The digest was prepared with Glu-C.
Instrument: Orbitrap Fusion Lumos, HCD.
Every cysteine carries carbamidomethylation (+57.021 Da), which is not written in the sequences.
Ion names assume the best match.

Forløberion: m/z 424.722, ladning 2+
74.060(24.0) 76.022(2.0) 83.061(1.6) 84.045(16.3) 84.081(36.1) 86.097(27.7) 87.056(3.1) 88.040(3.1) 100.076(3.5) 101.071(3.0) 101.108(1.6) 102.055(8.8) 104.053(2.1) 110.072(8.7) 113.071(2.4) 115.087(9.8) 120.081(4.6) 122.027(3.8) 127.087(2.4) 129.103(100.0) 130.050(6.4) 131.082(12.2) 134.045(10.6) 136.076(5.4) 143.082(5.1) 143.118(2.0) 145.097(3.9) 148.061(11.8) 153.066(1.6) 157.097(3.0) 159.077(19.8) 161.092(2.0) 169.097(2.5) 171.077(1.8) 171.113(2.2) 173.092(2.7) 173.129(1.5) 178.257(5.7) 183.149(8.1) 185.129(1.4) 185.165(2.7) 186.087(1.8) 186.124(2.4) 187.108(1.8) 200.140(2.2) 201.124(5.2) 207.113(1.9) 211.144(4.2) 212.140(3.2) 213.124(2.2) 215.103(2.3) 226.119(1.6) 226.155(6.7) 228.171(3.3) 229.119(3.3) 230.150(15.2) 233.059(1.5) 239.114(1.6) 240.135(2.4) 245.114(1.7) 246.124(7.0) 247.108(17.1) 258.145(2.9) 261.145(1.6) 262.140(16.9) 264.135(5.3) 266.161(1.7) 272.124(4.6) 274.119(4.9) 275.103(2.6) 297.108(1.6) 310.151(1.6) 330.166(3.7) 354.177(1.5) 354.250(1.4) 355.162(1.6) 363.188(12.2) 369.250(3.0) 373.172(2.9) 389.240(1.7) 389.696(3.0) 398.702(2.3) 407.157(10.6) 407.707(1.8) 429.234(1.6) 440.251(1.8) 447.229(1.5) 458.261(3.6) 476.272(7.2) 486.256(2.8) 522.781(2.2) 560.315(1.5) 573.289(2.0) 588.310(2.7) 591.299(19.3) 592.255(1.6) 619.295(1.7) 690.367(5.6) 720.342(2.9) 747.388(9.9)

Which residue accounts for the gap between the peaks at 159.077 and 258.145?
The gap amounts to 99.068; the matching residue is valine (V) at residue mass 99.068.

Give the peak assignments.
134.045 y1, 262.140 y2, 363.188 y3, 476.272 y4, 591.299 y5, 690.367 y6, 747.388 y7, 159.077 b2, 258.145 b3, 373.172 b4, 486.256 b5, 245.114 y2-NH3, 458.261 y4-H2O, 573.289 y5-H2O, 240.135 b3-H2O, 355.162 b4-H2O, 74.060 a1, 131.082 a2, 230.150 a3, 272.124 internal-GVD, 330.166 internal-DLT, 429.234 internal-VDLT, 84.081 Imm-K-NH3, 86.097 Imm-L/I, 88.040 Imm-D, 101.108 Imm-K

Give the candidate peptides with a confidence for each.
TGVDLTKD (confidence 99%)

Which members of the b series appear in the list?
b2, b3, b4 and b5.

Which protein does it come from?
Stress-70 protein, mitochondrial (HSPA9, P38646), residues 294 to 301.

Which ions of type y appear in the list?
y1, y2, y3, y4, y5, y6 and y7.

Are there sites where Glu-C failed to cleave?
It has none.